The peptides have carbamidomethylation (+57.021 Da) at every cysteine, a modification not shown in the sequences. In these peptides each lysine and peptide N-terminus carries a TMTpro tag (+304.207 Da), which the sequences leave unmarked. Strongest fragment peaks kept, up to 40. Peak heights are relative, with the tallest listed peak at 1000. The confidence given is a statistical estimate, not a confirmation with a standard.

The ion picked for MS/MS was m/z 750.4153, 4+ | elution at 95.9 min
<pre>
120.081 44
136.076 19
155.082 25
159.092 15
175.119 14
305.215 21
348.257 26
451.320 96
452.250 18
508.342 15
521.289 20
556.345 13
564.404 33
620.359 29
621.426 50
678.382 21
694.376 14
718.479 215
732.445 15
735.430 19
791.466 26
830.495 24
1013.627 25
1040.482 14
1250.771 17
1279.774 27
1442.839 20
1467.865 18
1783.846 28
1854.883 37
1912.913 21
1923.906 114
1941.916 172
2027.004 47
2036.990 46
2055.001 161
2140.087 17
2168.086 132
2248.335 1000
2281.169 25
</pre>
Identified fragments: 451.32 is y_1 +K; 564.40 is y_2 +L; 621.43 is y_3 +G; 718.48 is y_4 +P; 521.29 is b_2 +TD; 1783.85 is b_12; 1854.88 is b_13 +A; 1941.92 is b_14 +S; 2055.00 is b_15 +L; 2168.09 is b_16 +L; 2281.17 is b_17 +L; 1923.91 is b_14-H2O; 2036.99 is b_15-H2O; 2027.00 is a_15; 2140.09 is a_16; 155.08 is int(PG); 120.08 is F immonium; 159.09 is W immonium; 305.22 is whole tag
Suggested sequence: TDLTWEEERDFGASLLLPGLK
Reliability: 0.99
Lower-ranked matches: nothing close
Modified residues: only the fixed ones; Elemental formula: C124[13C]14H218N28[15N]4O41; Mass error: +0.4 ppm; Measured neutral mass: 2997.632 Da

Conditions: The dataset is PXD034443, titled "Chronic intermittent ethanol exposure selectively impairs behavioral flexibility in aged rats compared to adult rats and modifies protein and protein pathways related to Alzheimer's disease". The sample derives from Rattus norvegicus. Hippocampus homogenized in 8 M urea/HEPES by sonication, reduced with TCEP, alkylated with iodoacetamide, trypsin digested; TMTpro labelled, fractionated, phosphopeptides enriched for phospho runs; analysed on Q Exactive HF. Sample conditions: material: hippocampus; time: aged (70 weeks old at start); tmt mix: ethanol gavage and water gavage rats; fraction: 4. Protein cleavage by trypsin. Acquisition instrument: Q Exactive HF.